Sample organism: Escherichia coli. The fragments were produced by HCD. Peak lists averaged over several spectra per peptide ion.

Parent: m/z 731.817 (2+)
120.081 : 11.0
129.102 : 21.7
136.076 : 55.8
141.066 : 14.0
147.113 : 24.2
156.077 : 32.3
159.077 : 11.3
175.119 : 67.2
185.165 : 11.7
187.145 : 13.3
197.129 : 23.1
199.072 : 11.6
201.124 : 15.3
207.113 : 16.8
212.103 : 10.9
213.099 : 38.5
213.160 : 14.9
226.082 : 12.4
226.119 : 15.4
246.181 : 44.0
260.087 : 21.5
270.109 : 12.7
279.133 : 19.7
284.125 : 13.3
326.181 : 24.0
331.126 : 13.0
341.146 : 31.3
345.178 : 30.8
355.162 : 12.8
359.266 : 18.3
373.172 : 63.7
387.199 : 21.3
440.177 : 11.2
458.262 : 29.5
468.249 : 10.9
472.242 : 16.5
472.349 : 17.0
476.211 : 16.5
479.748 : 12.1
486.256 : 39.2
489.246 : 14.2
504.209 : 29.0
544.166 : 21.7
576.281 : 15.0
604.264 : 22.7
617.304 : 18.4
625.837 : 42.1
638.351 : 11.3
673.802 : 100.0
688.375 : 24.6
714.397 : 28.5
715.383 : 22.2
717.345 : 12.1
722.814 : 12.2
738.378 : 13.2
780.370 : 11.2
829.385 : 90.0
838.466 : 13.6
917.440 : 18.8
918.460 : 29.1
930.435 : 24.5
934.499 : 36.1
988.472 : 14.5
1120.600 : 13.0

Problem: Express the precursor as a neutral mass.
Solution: A neutral mass of 1461.619 Da follows from (m/z − 1.00728) × 2.

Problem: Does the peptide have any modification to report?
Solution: The answer is no.

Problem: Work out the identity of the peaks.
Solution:
* 156.08 = y1 +H
* 213.10 = y2 +G
* 326.18 = y3 +I
* 489.25 = y4 +Y
* 829.39 = y7 +PQD
* 930.44 = y8 +T
* 159.08 = b2 +AS
* 141.07 = b2-H2O
* 270.11 = b3-H2O
* 722.81 = p-H2O 2+
* 331.13 = int. SEN
* 341.15 = int. PQD
* 504.21 = int. PQDY
* 136.08 = imm Y

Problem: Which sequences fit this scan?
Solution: ASENMTPQDYIGH
Match confidence: 0.99

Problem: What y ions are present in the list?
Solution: y1, y2, y3, y4, y7 and y8.